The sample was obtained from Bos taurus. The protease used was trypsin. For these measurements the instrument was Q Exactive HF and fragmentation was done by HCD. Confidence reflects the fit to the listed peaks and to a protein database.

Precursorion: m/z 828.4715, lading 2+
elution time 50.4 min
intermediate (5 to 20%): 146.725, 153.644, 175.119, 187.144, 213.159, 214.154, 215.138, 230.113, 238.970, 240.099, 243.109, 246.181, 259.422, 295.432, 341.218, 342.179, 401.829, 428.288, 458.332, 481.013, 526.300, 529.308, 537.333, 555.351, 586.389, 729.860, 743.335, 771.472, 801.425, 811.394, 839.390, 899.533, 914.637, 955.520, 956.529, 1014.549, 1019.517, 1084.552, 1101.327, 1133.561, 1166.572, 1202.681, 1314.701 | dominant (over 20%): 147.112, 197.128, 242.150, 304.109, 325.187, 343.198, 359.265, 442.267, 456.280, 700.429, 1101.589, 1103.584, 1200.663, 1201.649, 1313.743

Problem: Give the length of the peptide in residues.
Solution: 15 residues.

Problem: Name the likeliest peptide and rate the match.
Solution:
- ITQLVSDQANQVLVK (confident)

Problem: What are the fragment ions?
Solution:
1101.589: y10
343.198: b3
325.187: b3-H2O
1200.663: y11
456.280: b4
147.112: y1
242.150: internal-QL
197.128: b2-H2O
359.265: y3
700.429: y6
1313.743: y12
442.267: internal-TQLV
246.181: y2
230.113: internal-TQ
1014.549: y9
214.154: internal-QL-CO
341.218: internal-QLV
243.109: internal-NQ
771.472: y7
458.332: y4
899.533: y8
213.159: internal-LV
428.288: a4
555.351: b5
215.138: b2
187.144: a2
342.179: internal-NQV
586.389: y5
1084.552: y10-NH3
537.333: b5-H2O

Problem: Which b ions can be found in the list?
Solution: b2, b3, b4 and b5.

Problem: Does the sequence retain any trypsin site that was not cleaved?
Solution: None were missed.

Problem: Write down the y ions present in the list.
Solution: y1, y2, y3, y4, y5, y6, y7, y8, y9, y10, y11 and y12.

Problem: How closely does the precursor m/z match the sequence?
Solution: Compared with the calculated m/z (828.4700), the error amounts to +1.8 ppm.